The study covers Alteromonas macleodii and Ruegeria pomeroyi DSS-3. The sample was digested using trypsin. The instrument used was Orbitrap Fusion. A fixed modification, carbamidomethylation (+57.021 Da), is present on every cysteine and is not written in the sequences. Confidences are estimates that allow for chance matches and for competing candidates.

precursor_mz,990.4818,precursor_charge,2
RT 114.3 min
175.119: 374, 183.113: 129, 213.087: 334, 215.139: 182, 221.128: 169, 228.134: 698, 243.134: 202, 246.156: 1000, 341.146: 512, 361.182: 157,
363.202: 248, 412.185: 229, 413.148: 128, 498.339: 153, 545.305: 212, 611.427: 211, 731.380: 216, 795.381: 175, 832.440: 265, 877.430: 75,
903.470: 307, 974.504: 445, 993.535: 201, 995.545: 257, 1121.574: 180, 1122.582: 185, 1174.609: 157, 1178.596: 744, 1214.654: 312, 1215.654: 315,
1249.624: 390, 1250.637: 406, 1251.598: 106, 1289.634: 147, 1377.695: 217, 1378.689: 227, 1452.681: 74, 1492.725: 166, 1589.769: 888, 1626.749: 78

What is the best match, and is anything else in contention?
1) AGVYPDQAGFAATWALDAR (0.99)

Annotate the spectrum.
175.119 (y1), 213.087 (int PD), 228.134 (b3), 246.156 (y2), 341.146 (int PDQ), 361.182 (y3), 412.185 (int PDQA), 545.305 (y5), 731.380 (y6), 795.381 (y15²⁺), 832.440 (y7), 903.470 (y8), 974.504 (y9), 1121.574 (y10), 1122.582 (y10 M+1), 1178.596 (y11), 1249.624 (y12), 1250.637 (y12 M+1), 1377.695 (y13), 1378.689 (y13 M+1), 1492.725 (y14), 1589.769 (y15)

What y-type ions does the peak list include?
y1, y2, y3, y5, y6, y7, y8, y9, y10, y11, y12, y13, y14 and y15.

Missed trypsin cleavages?
No missed cleavages.

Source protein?
Glycerol kinase (glpK, Q5LWR1, Ruegeria pomeroyi), residues 447 to 465.